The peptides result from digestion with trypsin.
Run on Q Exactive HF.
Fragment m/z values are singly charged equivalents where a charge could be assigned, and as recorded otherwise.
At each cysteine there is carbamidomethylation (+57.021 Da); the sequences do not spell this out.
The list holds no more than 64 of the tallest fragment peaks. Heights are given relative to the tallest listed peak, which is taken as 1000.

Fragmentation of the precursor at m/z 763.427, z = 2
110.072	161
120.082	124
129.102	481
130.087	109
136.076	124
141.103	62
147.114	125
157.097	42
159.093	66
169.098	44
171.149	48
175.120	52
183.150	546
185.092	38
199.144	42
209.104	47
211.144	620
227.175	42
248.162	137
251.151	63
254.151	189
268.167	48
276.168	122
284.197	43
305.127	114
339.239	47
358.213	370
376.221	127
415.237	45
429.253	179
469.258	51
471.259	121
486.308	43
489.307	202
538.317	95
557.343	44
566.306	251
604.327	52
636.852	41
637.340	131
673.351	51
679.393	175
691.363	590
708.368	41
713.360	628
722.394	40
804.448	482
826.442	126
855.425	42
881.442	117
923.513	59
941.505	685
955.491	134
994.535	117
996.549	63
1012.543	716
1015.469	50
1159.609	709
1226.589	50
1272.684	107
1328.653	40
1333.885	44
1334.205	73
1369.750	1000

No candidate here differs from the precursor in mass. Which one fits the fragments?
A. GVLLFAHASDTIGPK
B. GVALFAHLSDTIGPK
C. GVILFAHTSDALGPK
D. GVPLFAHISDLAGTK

Candidate D: GVPLFAHISDLAGTK.

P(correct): 90%
Peak identities: 110.072 is immonium H, 120.082 is immonium F, 129.102 is a2, 130.087 is y1-NH3, 147.114 is y1, 157.097 is b2, 183.150 is int. PL-CO, 209.104 is int. AH, 211.144 is int. PL, 248.162 is y2, 251.151 is int. HI, 254.151 is b3, 358.213 is y4-H2O, 376.221 is y4, 429.253 is int. PLFA, 469.258 is int. LFAH, 471.259 is y9^2, 489.307 is y5, 566.306 is int. PLFAH, 604.327 is y6, 636.852 is y12^2, 673.351 is y7-H2O, 679.393 is int. PLFAHI, 691.363 is y7, 722.394 is b7, 804.448 is y8, 923.513 is y9-H2O, 941.505 is y9, 994.535 is y10-H2O, 1012.543 is y10, 1159.609 is y11, 1272.684 is y12, 1369.750 is y13